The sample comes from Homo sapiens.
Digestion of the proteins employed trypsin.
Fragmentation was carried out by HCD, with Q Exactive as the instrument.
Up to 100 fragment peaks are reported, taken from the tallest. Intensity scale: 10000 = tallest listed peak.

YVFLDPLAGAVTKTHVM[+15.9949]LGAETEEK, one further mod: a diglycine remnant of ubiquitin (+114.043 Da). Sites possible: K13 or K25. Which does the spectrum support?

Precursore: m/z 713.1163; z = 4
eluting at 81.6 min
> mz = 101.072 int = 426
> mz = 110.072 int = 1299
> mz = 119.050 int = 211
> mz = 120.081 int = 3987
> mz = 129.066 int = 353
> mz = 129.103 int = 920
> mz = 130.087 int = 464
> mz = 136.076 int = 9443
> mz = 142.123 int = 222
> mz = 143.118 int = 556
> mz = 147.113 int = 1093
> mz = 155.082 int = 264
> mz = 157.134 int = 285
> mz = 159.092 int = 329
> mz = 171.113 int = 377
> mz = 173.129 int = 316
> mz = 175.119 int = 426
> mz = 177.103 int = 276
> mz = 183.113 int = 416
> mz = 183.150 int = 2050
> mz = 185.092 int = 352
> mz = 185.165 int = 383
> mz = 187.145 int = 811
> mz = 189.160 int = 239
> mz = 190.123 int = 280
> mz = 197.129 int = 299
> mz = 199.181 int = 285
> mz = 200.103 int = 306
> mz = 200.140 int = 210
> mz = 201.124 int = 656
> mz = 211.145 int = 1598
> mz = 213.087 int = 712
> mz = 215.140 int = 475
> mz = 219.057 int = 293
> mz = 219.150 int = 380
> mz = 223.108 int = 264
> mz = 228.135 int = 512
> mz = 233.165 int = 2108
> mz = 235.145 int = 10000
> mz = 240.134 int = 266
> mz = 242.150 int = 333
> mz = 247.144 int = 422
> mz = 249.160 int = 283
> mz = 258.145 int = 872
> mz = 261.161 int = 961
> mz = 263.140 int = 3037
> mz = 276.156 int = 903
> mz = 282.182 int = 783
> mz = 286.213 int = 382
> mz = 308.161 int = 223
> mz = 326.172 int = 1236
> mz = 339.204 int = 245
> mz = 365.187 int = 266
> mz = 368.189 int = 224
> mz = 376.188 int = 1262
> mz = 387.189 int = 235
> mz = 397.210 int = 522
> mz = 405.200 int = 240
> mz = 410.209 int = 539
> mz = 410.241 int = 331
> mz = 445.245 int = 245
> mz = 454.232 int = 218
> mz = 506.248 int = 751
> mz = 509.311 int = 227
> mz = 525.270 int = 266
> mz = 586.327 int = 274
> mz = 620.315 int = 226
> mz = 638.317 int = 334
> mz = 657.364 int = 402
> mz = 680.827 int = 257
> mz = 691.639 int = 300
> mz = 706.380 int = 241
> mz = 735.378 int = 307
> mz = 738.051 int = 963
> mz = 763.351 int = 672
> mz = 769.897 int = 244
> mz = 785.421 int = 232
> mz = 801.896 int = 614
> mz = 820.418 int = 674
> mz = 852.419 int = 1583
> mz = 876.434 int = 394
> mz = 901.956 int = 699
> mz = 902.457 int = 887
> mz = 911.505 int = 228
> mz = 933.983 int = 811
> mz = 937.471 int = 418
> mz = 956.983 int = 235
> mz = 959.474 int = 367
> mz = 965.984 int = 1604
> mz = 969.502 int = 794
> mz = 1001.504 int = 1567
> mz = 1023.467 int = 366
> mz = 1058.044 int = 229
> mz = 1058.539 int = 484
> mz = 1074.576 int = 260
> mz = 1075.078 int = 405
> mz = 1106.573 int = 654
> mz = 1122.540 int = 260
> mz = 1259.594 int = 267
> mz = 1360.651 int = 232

The assignment to K13 agrees with y1 at 147.113, y2 at 276.156 and y4 at 506.248, while the assignment to K25 does not. Site assignment: K13 (YVFLDPLAGAVTK[+114.0429]THVM[+15.9949]LGAETEEK).

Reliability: secure
Fragment assignments: y1 (147.113), y2 (276.156), y3 (405.200), y4 (506.248), y7 (763.351), y8 (876.434), y9 (1023.467), y10 (1122.540), y11 (1259.594), y12 (1360.651), y12^2 (680.827), y13^2 (801.896), y14^2 (852.419), y15^2 (901.956), y16^2 (937.471), y17^2 (965.984), y18^2 (1001.504), y19^2 (1058.044), y20^2 (1106.573), y20^3 (738.051), b2 (263.140), b3 (410.209), b5 (638.317), b6 (735.378), y1-H2O (129.103), y1-NH3 (130.087), y2-H2O (258.145), y3-H2O (387.189), y9-CH4SO (959.474), y10-CH4SO (1058.539), y13-CH4SO^2 (769.897), y14-CH4SO^2 (820.418), y17-CH4SO^2 (933.983), y17-H2O^2 (956.983), y18-CH4SO^2 (969.502), y20-CH4SO^2 (1074.576), b5-H2O (620.315), a2 (235.145), internal AG-CO (101.072), internal AG (129.066), internal AV-CO (143.118), internal AV (171.113), internal VT-CO (173.129), internal VT-H2O (183.113), internal PL-CO (183.150), internal DP-CO (185.092), internal AGA (200.103), internal VT (201.124), internal PL (211.145), internal DP (213.087), internal VF-CO (219.150), internal GAV (228.135), internal FL-CO (233.165), internal LAG (242.150), internal VF (247.144), internal FL (261.161), internal PLA (282.182), internal LDP (326.172), internal PLAG (339.204), internal FLD (376.188), internal DPLA (397.210), internal PLAGA (410.241), internal TK[+114.0429]T (445.245), internal PLAGAV (509.311), imm(H) (110.072), imm(F) (120.081), imm(Y) (136.076), y15^2 13C (902.457), y20-CH4SO^2 13C (1075.078)